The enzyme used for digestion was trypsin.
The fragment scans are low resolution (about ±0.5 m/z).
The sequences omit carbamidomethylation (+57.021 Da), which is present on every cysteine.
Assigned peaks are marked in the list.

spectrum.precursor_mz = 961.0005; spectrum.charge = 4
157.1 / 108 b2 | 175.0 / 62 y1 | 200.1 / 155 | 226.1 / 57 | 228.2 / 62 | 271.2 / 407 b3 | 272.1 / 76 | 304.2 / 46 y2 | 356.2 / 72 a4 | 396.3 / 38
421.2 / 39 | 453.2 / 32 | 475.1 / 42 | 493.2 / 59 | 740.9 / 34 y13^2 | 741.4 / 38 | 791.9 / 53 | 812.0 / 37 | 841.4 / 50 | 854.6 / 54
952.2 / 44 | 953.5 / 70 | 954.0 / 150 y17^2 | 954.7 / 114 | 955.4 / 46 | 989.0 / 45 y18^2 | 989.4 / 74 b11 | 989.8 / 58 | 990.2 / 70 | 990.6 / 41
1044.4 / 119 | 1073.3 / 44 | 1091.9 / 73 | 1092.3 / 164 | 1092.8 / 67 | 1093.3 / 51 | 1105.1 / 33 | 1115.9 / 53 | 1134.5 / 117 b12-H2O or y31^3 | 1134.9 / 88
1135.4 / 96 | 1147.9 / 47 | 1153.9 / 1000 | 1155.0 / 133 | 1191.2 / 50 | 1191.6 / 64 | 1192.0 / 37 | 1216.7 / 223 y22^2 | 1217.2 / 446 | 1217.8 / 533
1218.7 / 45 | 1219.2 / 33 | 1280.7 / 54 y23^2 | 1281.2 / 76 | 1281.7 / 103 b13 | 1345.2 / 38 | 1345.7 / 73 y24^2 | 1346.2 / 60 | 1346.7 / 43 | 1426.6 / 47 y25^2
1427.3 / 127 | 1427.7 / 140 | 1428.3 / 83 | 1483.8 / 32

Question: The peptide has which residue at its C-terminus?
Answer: R = arginine.

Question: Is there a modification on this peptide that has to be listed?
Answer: None to report.

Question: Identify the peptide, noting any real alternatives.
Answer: GVNIGGAGSYIYEKPQTEAPQVTGPIEVPVVRTEER
Confidence in the match: 99%
Next best: none

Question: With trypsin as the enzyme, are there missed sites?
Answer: n = 1; after R32.

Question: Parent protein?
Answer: Cysteine-rich protein 2 (Crip2, Q9DCT8), residues 66 to 101.